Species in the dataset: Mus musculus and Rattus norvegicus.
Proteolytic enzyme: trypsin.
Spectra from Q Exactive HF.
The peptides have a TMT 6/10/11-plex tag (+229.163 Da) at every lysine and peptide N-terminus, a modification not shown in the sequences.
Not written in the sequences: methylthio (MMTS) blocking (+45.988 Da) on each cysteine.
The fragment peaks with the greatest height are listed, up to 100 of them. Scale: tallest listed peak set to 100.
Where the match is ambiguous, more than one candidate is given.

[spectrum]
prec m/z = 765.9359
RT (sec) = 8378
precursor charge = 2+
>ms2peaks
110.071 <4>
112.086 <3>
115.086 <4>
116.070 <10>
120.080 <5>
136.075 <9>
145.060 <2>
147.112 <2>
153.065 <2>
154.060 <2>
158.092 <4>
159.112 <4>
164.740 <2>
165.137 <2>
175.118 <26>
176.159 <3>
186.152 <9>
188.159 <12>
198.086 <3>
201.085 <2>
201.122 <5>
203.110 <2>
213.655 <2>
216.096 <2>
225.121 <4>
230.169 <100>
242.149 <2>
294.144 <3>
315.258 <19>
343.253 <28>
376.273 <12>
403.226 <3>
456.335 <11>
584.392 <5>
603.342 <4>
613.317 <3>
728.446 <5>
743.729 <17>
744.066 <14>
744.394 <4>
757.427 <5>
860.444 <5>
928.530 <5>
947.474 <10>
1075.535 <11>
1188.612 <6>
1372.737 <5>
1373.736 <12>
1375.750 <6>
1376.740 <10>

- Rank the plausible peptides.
  - LLQSGAELSVER (0.99)

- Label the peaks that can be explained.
  112.09 immonium R-NH3; 158.09 y1-NH3; 175.12 y1; 198.09 int SGA-H2O; 216.10 int SGA; 230.17 tag ion; 315.26 a1; 343.25 b1; 403.23 y3; 456.34 b2; 584.39 b3; 603.34 y5; 728.45 b5; 757.43 precursor-NH3²⁺; 860.44 y8; 928.53 b7; 947.47 y9; 1075.54 y10; 1188.61 y11